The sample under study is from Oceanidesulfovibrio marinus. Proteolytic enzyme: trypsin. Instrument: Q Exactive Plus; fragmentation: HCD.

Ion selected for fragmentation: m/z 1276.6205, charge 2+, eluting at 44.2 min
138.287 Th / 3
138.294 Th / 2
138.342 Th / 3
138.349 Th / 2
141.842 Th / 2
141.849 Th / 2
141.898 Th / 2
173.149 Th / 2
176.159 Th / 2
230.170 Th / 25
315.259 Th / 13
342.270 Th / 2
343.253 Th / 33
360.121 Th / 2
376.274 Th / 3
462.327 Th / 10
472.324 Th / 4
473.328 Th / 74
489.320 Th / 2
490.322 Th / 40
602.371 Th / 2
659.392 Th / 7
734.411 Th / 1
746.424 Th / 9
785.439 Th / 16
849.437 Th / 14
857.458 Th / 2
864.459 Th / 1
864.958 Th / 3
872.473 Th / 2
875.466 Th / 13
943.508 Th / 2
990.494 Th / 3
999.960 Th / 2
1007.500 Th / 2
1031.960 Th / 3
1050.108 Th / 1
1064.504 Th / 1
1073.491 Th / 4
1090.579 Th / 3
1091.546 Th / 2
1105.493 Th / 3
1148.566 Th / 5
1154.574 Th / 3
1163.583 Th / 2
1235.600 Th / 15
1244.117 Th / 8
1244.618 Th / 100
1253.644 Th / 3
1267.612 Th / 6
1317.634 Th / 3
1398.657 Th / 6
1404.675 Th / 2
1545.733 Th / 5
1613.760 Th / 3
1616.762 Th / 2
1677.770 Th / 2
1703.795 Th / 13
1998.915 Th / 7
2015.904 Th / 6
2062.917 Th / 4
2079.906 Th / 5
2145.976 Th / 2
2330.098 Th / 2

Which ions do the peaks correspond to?
230.170 (intact tag), 315.259 (a1), 343.253 (b1), 360.121 (internal-PM[+15.9949]D), 376.274 (y1), 462.327 (a2), 473.328 (y2), 490.322 (b2), 602.371 (y3), 659.392 (y4), 734.411 (b4), 746.424 (y5), 785.439 (b5-CH4SO), 849.437 (b5), 857.458 (y6-H2O), 872.473 (b6-CH4SO), 875.466 (y6), 943.508 (b7-CH4SO), 990.494 (y7), 999.960 (y17-CH4SO++), 1007.500 (b7), 1031.960 (y17++), 1073.491 (y18-CH4SO++), 1090.579 (b8-CH4SO), 1091.546 (y8), 1105.493 (y18++), 1148.566 (y9), 1154.574 (b8), 1235.600 (y10), 1244.618 (parent-CH4SO++), 1253.644 (b9-CH4SO), 1267.612 (parent-H2O++), 1317.634 (b9), 1398.657 (y11), 1404.675 (b10), 1545.733 (y12), 1613.760 (b13-CH4SO), 1616.762 (y13), 1677.770 (b13), 1703.795 (y14), 1998.915 (y17-CH4SO), 2015.904 (b17-CH4SO), 2062.917 (y17), 2079.906 (b17), 2145.976 (y18-CH4SO)

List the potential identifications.
[+229.1629]-IFPM[+15.9949]DSAFYSGTDESGEPK[+229.1629] (probable)

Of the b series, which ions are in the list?
b1, b2, b4, b5, b7, b8, b9, b10, b13 and b17.

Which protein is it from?
ABC transporter substrate-binding protein (DQK91_19555, A0A6P1ZEQ2), residues 152 to 170.

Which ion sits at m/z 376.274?
m/z 376.274, ion y1, the last residue (K), charge 1+.

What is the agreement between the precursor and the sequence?
Computed m/z 1276.6170, giving +2.8 ppm error.